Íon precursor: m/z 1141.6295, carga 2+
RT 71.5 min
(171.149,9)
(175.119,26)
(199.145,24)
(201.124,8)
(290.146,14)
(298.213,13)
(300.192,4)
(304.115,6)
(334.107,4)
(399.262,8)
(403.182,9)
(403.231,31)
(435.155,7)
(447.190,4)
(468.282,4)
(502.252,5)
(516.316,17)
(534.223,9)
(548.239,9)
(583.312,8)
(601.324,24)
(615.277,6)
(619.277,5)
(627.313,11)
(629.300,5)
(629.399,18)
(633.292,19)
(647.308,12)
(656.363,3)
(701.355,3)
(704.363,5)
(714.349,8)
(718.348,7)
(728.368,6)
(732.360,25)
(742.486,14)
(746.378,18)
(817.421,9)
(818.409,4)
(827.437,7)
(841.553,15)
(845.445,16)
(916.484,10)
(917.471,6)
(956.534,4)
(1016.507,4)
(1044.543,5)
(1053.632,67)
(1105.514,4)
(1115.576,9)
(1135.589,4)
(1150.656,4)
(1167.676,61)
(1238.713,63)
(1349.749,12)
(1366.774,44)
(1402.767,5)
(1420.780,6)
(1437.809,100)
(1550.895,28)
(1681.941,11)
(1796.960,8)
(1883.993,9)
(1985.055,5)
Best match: VVVTSDMIAQANPDVILIIDR (99%)
Modifications: none | Calculated monoisotopic mass: 2281.2352 Da | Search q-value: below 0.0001 | Protein match: ABC transporter substrate-binding protein (GPY51_13935, A0A6L9JQ15) | Residues: 237-257 | Species: Photorhabdus laumondii
Peak annotations: y13 = 1437.809 | y9 = 1053.632 | y11 = 1238.713 | y10 = 1167.676 | y12 = 1366.774 | y3 = 403.231 | y14 = 1550.895 | y1 = 175.119 | b7 = 732.360 | b6 = 601.324 | b2 = 199.145 | y5 = 629.399 | y4 = 516.316 | b8 = 845.445 | y7 = 841.553 | y6 = 742.486 | y2 = 290.146 | b3 = 298.213 | y12-NH3 = 1349.749 | y15 = 1681.941 | b9 = 916.484 | a2 = 171.149 | b11 = 1115.576 | int. VTSD = 403.182 | y17 = 1883.993 | b4 = 399.262 | y16 = 1796.960 | b6-H2O = 583.312 | b7-H2O = 714.349 | int. VT = 201.124 | b8-H2O = 827.437 | int. TSDM = 435.155 | int. TSD = 304.115 | y13-NH3 = 1420.780 | b10 = 1044.543 | y18 = 1985.055 | a7 = 704.363 | b5-H2O = 468.282 | y10-NH3 = 1150.656 | int. SDMI = 447.190 | int. SDM = 334.107 | int. VVT = 300.192

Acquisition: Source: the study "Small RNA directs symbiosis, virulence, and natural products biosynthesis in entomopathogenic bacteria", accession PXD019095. This one is from Photorhabdus laumondii. Cell pellets lysed in deoxycholate buffer, reduced with TCEP, alkylated with chloroacetamide, trypsin digested, desalted on C18 spin columns; nanoLC C18 30 min gradient on Q Exactive Plus, label-free quantification. Digestion was done with trypsin.